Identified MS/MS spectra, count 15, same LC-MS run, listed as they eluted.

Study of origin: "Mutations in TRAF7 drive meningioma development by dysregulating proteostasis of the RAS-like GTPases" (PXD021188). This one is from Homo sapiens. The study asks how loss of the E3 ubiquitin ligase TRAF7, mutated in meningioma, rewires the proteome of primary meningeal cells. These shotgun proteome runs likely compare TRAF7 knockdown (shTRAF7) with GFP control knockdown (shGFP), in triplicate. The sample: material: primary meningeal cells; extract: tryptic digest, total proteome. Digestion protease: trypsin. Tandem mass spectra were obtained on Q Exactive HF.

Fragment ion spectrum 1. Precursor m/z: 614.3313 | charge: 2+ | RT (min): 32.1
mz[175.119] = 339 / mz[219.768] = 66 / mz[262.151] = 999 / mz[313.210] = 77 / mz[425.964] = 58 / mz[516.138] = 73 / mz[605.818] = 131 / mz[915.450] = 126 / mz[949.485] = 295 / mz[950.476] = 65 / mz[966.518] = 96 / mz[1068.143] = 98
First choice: RRPGAALEDSR
Conf.: fairly confident
Mods: none
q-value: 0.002
Ion assignments:
175.119 y1
262.151 y2
313.210 b2
605.818 p-NH3^2
915.450 y9
949.485 b9-NH3
966.518 b9

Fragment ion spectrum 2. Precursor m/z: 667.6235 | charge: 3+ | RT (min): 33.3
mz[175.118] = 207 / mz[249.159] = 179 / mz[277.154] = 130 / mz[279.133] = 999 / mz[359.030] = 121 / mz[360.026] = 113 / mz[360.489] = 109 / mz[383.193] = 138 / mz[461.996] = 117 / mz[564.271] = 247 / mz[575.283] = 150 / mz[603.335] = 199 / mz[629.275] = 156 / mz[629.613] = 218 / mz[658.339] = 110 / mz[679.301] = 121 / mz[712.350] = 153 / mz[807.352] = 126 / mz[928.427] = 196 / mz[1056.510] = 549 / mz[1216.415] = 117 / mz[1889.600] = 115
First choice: DSREEREYEQDQSSSR
Conf.: fairly confident
Mods: none
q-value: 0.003
Ion assignments:
175.118 y1
564.271 y5
679.301 y6
807.352 y7

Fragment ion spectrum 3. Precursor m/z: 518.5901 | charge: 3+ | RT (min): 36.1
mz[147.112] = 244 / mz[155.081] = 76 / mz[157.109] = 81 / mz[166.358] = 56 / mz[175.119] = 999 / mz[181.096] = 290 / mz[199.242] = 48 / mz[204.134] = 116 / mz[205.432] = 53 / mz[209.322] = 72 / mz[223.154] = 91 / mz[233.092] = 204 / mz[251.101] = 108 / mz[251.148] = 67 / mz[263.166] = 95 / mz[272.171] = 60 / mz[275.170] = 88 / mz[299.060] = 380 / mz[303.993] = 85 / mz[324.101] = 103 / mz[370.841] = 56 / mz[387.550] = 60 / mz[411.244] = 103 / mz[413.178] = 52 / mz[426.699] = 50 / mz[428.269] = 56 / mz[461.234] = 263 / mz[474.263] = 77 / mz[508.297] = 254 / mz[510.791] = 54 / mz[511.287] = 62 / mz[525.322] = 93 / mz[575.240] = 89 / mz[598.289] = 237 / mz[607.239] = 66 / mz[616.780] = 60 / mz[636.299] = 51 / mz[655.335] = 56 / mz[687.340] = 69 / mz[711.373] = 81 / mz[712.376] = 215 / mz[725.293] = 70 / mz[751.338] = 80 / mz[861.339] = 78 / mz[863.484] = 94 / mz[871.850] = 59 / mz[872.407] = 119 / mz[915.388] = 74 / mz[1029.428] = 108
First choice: YDDGRGPPGNPPRR
Conf.: fairly confident
Mods: none
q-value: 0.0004
Ion assignments:
157.109 y1-H2O
175.119 y1
251.101 a2
263.166 y4^2
387.550 y11^3
411.244 y3-NH3
428.269 y3
474.263 y9^2
508.297 y4-NH3
525.322 y4
607.239 b5
687.340 y13-NH3^2
915.388 b9
1029.428 b10

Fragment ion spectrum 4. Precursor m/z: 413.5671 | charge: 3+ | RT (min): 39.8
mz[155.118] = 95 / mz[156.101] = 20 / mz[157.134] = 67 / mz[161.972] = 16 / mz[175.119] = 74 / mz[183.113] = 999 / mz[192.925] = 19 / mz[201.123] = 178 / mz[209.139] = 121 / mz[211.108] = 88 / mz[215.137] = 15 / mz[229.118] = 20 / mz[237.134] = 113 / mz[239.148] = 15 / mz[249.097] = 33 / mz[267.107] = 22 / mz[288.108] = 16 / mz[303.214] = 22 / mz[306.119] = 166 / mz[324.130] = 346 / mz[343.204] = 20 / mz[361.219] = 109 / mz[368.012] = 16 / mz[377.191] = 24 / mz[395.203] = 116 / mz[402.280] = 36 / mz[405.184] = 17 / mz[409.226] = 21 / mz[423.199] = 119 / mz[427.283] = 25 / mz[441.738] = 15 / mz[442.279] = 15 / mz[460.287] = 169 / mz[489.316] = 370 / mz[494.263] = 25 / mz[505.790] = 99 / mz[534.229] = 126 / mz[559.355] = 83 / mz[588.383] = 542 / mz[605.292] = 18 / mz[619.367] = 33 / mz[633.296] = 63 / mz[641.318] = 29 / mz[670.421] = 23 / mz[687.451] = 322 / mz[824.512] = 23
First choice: EVGEHVVSVRK
Conf.: confident
Mods: none
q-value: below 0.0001
Ion assignments:
201.123 a2
211.108 b2-H2O
229.118 b2
303.214 y2
306.119 internal-GEH-H2O
324.130 internal-GEH
402.280 y3
423.199 internal-VGEH
442.279 internal-VSVR
489.316 y4
505.790 y9^2
534.229 b5-H2O
588.383 y5
633.296 b6-H2O
670.421 y6-NH3
687.451 y6
824.512 y7

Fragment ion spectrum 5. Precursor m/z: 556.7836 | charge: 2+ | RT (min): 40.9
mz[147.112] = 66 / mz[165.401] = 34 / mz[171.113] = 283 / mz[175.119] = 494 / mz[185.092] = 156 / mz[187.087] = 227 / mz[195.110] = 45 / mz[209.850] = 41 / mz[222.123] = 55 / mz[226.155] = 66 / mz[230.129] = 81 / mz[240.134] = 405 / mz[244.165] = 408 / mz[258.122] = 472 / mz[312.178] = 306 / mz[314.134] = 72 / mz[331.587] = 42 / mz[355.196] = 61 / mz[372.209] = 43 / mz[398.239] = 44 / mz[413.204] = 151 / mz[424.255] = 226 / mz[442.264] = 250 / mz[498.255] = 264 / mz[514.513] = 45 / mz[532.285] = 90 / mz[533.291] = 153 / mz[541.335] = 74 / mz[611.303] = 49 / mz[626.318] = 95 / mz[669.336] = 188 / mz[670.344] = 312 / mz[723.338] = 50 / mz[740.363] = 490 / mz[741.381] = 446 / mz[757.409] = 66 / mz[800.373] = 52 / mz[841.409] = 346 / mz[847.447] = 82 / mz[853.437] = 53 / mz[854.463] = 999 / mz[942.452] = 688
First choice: AVTTNQWHR
Conf.: confident
Mods: none
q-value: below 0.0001
Ion assignments:
171.113 b2
175.119 y1
244.165 a3
312.178 y2
355.196 b4-H2O
498.255 y3
626.318 y4
723.338 y5-NH3
740.363 y5
841.409 y6
942.452 y7

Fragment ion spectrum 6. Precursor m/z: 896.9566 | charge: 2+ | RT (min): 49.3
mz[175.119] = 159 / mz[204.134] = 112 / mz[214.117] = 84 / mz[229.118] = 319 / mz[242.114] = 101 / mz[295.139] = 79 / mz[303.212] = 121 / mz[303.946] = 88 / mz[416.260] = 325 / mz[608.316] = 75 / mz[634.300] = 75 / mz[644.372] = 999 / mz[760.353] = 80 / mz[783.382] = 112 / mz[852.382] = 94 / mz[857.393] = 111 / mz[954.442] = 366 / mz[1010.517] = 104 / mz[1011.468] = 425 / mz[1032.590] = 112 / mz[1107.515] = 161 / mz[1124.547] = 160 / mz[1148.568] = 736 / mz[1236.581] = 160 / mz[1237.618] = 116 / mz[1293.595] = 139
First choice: VEVNNLNNLNNHDRK
Conf.: fairly confident
Mods: none
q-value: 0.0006
Ion assignments:
229.118 b2
303.212 y2
783.382 y6
1010.517 b9
1107.515 y9-NH3
1124.547 b10
1237.618 y10

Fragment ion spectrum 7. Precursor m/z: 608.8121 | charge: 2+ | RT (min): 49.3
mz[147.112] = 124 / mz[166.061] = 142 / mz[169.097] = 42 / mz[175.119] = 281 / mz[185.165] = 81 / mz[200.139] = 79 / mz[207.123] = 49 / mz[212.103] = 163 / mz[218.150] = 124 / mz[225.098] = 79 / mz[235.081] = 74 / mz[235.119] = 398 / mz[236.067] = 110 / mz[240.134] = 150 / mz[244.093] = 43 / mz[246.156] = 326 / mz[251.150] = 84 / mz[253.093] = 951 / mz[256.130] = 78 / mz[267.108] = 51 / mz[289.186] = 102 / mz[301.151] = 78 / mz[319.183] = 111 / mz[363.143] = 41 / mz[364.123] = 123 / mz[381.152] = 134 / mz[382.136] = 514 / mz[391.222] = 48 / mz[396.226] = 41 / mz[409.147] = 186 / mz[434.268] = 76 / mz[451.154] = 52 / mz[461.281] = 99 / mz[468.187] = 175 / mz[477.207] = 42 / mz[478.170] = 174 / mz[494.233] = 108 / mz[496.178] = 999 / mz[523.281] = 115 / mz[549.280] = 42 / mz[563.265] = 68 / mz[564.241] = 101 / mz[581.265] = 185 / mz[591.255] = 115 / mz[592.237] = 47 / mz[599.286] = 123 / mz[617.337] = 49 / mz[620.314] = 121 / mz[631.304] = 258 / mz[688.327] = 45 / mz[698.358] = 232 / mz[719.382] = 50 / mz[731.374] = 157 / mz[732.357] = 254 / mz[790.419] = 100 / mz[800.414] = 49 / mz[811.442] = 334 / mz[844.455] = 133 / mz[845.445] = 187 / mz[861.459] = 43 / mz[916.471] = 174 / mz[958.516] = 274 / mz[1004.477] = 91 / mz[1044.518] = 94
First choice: ATGAALTPTEER
Conf.: fairly confident
Mods: none
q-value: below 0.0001
Ion assignments:
175.119 y1
212.103 b3-H2O
301.151 b4
631.304 y5
732.357 y6
845.445 y7
916.471 y8
1044.518 y10

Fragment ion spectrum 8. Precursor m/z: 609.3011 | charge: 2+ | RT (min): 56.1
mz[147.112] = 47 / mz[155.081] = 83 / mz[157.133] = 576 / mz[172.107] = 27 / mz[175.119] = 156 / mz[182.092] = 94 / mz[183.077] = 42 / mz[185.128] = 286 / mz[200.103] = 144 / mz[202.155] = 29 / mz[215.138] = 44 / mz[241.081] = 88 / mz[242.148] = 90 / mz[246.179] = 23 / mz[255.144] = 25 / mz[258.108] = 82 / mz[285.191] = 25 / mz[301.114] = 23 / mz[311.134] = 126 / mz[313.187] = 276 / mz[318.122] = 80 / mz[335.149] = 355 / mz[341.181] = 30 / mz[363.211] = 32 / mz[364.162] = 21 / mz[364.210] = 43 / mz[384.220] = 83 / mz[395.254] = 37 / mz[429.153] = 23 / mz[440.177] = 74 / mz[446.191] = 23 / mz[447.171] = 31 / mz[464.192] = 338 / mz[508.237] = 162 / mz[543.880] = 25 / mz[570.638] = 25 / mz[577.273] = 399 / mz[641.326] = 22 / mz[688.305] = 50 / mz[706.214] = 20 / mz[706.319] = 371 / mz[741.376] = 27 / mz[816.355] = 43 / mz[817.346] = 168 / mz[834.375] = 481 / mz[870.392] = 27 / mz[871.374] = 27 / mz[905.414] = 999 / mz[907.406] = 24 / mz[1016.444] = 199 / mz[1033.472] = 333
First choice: ALQAQEIEC[Carbamidomethyl]R
Conf.: confident
Mods: carbamidomethylation on C9
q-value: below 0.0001
Ion assignments:
157.133 a2
172.107 internal-QA-CO
175.119 y1
185.128 b2
200.103 internal-QA
242.148 internal-LQ
258.108 internal-QE
285.191 a3
313.187 b3
318.122 y2-NH3
335.149 y2
384.220 b4
464.192 y3
508.237 y8-H2O^2
577.273 y4
641.326 b6
688.305 y5-H2O
706.319 y5
817.346 y6-NH3
834.375 y6
905.414 y7
1016.444 y8-NH3
1033.472 y8

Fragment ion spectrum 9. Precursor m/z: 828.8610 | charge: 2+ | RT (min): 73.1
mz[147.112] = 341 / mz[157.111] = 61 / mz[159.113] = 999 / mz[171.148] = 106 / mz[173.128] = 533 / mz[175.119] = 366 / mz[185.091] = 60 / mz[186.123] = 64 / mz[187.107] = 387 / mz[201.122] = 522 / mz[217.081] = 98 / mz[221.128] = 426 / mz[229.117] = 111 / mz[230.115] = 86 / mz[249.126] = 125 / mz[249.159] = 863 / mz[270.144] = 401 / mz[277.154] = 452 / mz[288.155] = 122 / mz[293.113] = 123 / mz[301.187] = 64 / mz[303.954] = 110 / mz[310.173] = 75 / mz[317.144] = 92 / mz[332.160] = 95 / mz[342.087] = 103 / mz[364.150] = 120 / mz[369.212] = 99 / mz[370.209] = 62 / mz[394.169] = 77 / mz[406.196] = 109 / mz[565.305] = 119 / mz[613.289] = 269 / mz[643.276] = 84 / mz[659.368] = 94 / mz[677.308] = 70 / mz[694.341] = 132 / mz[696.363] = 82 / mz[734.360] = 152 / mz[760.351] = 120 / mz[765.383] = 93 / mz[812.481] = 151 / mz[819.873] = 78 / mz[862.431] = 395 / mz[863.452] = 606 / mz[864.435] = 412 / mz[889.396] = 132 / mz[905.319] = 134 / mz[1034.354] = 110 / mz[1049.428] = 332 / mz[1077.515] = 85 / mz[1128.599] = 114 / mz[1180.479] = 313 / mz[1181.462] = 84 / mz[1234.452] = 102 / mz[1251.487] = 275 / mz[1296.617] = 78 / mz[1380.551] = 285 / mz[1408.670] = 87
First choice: LYEAMC[Carbamidomethyl]EFHEAEK
Conf.: fairly confident
Mods: carbamidomethylation on C6
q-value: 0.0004
Ion assignments:
147.112 y1
249.159 a2
277.154 b2
364.150 internal-YEA
406.196 b3
613.289 y5
760.351 y6
889.396 y7
1049.428 y8
1180.479 y9
1181.462 b9
1251.487 y10
1380.551 y11

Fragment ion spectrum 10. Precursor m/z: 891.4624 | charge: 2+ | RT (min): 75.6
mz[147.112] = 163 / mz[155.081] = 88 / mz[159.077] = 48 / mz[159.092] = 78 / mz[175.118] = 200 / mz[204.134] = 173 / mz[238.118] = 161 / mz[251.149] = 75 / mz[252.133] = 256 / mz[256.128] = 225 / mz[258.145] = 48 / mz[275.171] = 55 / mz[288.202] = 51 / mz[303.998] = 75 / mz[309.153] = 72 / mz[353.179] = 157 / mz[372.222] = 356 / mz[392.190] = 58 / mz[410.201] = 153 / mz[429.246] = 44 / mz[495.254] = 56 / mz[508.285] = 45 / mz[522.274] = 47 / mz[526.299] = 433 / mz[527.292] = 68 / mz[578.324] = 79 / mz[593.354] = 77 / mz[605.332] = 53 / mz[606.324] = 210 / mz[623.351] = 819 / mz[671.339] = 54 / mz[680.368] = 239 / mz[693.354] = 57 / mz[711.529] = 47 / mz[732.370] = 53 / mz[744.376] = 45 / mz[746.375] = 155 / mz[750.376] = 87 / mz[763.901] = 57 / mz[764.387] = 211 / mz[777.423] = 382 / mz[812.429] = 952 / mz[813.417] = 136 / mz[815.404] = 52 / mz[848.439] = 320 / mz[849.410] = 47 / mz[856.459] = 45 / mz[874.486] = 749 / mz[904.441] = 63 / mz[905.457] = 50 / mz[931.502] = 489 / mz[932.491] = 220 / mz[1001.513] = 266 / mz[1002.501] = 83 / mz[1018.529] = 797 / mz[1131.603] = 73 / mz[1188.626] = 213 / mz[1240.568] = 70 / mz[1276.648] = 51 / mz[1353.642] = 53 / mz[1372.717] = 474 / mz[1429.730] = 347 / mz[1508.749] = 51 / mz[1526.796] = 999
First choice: TGPPGPSGISGPPGPPGPAGK
Conf.: confident
Mods: none
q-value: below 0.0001
Ion assignments:
147.112 y1
155.081 internal-GP
159.077 b2
204.134 y2
238.118 b3-H2O
252.133 internal-GPP
256.128 b3
258.145 y3-NH3
275.171 y3
309.153 internal-GPPG
353.179 b4
372.222 y4
392.190 b5-H2O
410.201 b5
429.246 y5
526.299 y6
606.324 y7-NH3
623.351 y7
680.368 y8
746.375 b9-H2O
763.901 y18^2
764.387 b9
777.423 y9
812.429 y19^2
874.486 y10
931.502 y11
1001.513 y12-NH3
1018.529 y12
1131.603 y13
1188.626 y14
1372.717 y16
1429.730 y17
1526.796 y18

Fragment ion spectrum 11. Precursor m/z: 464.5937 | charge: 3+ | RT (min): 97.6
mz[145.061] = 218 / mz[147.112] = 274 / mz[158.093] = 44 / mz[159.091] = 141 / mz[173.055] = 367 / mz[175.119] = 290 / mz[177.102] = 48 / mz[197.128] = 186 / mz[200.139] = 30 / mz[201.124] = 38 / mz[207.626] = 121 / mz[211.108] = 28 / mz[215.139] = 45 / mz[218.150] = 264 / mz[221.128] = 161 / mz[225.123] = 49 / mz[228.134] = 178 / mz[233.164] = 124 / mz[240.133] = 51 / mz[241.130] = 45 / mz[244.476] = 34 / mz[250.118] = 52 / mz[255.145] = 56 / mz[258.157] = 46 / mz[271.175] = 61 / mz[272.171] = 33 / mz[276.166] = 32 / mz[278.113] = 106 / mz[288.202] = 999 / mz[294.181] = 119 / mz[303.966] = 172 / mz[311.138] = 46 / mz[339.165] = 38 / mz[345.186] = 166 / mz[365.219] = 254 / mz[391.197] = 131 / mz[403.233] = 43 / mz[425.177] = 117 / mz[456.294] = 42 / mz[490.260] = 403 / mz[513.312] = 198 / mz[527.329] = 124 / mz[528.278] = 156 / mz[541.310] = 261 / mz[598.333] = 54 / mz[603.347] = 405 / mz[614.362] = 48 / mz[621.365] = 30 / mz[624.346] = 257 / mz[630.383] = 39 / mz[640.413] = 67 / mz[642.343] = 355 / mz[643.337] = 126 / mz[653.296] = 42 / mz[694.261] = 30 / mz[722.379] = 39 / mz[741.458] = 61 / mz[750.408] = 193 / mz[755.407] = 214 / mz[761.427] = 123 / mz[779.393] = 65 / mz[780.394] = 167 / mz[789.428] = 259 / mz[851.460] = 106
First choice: TRSPVTFLSDLR
Conf.: confident
Mods: none
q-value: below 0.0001
Ion assignments:
158.093 y1-NH3
175.119 y1
241.130 b2-NH3
258.157 b2
271.175 y2-NH3
288.202 y2
345.186 b3
403.233 y3
490.260 y4
513.312 a5
541.310 b5
603.347 y5
624.346 b6-H2O
750.408 y6
761.427 a7
789.428 b7
851.460 y7

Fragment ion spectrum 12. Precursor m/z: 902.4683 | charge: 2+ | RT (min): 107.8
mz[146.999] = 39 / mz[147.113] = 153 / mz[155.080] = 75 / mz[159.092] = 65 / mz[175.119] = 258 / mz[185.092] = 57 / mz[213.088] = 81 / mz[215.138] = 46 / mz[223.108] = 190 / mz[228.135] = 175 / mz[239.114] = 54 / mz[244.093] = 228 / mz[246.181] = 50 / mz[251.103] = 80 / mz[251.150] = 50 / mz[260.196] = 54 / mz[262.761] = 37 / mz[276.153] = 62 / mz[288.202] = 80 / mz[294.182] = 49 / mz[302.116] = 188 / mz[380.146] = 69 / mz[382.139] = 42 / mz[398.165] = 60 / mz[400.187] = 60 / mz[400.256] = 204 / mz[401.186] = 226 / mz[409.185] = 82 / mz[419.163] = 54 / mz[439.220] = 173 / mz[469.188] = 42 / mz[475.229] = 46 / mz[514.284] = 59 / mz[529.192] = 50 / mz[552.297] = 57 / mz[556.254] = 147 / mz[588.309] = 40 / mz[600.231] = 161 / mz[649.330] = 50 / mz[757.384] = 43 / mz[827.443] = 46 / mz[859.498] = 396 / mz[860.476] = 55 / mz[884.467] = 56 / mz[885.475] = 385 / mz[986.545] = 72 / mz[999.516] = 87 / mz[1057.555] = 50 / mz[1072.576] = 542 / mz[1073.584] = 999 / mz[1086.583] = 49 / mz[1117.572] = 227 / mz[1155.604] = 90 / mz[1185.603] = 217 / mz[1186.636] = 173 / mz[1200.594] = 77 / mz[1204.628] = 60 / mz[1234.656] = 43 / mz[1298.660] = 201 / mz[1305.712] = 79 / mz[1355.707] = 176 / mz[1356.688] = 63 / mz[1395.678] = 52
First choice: DPVHTVSLQQFIYEK
Conf.: fairly confident
Mods: none
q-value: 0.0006
Ion assignments:
147.113 y1
185.092 a2
213.088 b2
276.153 y2
439.220 y3
552.297 y4
649.330 b6
827.443 y6
1155.604 y9
1355.707 y11

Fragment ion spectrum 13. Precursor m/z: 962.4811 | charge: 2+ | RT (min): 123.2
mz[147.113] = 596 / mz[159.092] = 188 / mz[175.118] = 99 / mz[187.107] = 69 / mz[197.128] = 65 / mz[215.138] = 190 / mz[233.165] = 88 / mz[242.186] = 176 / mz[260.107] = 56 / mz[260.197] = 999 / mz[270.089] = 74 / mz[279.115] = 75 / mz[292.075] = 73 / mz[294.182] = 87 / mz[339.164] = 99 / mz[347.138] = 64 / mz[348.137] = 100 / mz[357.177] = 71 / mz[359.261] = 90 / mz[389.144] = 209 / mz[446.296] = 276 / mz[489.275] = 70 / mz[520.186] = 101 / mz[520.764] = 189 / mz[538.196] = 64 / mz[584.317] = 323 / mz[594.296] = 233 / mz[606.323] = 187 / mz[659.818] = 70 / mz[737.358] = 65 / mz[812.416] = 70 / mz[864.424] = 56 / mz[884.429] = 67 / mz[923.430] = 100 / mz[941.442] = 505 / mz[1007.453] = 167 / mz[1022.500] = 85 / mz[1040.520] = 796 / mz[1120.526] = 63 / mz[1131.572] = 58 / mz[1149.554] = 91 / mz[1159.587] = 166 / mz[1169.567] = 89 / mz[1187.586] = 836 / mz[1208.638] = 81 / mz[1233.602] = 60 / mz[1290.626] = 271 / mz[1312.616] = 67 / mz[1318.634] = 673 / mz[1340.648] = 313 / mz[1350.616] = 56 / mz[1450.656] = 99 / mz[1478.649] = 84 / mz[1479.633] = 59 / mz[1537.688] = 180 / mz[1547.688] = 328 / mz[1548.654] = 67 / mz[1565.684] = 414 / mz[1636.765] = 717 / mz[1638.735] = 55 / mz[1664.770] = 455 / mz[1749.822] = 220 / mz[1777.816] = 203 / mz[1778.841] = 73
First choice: ELNARPMEVFMC[Carbamidomethyl]SVLK
Conf.: confident
Mods: carbamidomethylation on C12
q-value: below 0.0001
Ion assignments:
147.113 y1
187.107 internal-SV
215.138 a2
242.186 y2-H2O
260.197 y2
279.115 internal-FM
292.075 internal-MC[Carbamidomethyl]
339.164 b3-H2O
347.138 internal-C[Carbamidomethyl]SV
357.177 b3
359.261 y3
446.296 y4
520.764 b9^2
584.317 b5
594.296 b10^2
606.323 y5
659.818 b11^2
737.358 y6
812.416 b7
884.429 y7
923.430 b8-H2O
941.442 b8
1022.500 b9-H2O
1040.520 b9
1159.587 a10
1169.567 b10-H2O
1187.586 b10
1290.626 a11
1318.634 b11
1340.648 y11
1450.656 a12
1478.649 b12
1537.688 a13
1547.688 b13-H2O
1548.654 b13-NH3
1565.684 b13
1636.765 a14
1664.770 b14
1777.816 b15

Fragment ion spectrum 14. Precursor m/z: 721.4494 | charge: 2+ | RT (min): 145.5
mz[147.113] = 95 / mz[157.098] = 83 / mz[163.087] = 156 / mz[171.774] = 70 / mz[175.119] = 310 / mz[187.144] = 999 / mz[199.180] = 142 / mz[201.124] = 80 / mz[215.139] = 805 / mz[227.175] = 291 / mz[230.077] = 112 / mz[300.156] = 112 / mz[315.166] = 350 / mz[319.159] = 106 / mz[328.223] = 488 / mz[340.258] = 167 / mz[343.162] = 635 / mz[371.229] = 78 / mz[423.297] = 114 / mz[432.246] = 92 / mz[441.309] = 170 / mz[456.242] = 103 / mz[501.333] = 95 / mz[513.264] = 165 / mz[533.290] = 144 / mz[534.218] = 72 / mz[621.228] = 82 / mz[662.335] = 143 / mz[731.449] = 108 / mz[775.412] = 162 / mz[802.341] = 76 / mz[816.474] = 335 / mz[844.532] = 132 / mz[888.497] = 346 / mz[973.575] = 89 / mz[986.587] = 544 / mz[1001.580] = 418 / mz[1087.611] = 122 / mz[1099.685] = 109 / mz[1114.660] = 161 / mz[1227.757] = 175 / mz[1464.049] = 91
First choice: TILLLLLETLGDK
Conf.: confident
Mods: none
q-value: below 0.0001
Ion assignments:
147.113 y1
187.144 a2
199.180 internal-IL-CO
215.139 b2
227.175 internal-IL
319.159 y3
328.223 b3
340.258 internal-ILL
423.297 b4-H2O
432.246 y4
441.309 b4
533.290 y5
662.335 y6
775.412 y7
888.497 y8
1001.580 y9
1114.660 y10
1227.757 y11

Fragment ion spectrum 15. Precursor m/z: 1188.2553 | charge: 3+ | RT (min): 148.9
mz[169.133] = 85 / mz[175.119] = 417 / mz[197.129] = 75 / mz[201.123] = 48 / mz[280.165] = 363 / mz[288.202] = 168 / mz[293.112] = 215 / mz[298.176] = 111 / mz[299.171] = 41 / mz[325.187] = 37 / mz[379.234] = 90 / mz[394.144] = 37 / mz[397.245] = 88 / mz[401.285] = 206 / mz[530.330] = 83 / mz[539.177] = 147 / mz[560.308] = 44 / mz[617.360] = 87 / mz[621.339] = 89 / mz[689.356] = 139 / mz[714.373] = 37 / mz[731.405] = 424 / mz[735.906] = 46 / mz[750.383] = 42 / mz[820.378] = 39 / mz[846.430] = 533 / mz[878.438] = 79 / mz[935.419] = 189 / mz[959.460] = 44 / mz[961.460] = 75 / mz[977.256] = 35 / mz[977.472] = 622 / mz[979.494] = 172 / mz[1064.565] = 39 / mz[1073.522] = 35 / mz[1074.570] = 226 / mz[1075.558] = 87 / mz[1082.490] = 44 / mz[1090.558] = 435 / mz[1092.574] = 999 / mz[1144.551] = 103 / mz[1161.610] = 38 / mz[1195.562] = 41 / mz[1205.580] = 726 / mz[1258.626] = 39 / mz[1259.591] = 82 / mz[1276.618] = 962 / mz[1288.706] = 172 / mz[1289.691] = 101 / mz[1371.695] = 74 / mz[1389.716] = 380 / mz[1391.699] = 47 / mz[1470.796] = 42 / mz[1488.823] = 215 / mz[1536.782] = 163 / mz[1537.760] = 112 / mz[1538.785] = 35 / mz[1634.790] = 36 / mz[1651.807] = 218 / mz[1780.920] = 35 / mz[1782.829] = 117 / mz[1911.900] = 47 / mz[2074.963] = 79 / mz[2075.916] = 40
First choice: KFTLMEQTLPVTVYEMDFLADLMDNSELIR
Conf.: confident
Mods: none
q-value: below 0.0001
Ion assignments:
169.133 internal-PV-CO
175.119 y1
197.129 internal-PV
201.123 internal-VT
280.165 internal-PVT-H2O
288.202 y2
293.112 internal-YE
298.176 internal-PVT
394.144 internal-MDF
397.245 internal-PVTV
401.285 y3
530.330 y4
539.177 internal-YEMD
560.308 internal-PVTVY
617.360 y5
621.339 b5
714.373 y6-NH3
731.405 y6
735.906 b13-H2O^2
750.383 b6
846.430 y7
878.438 b7
959.460 y8-H2O
977.472 y8
979.494 b8
1073.522 y9-NH3
1074.570 b9-H2O
1075.558 b9-NH3
1090.558 y9
1092.574 b9
1205.580 y10
1258.626 y11-H2O
1259.591 y11-NH3
1276.618 y11
1288.706 b11
1371.695 y12-H2O
1389.716 y12
1470.796 b13-H2O
1488.823 b13
1536.782 y13
1634.790 y14-NH3
1651.807 y14
1780.920 b15
1782.829 y15
1911.900 y16
2074.963 y17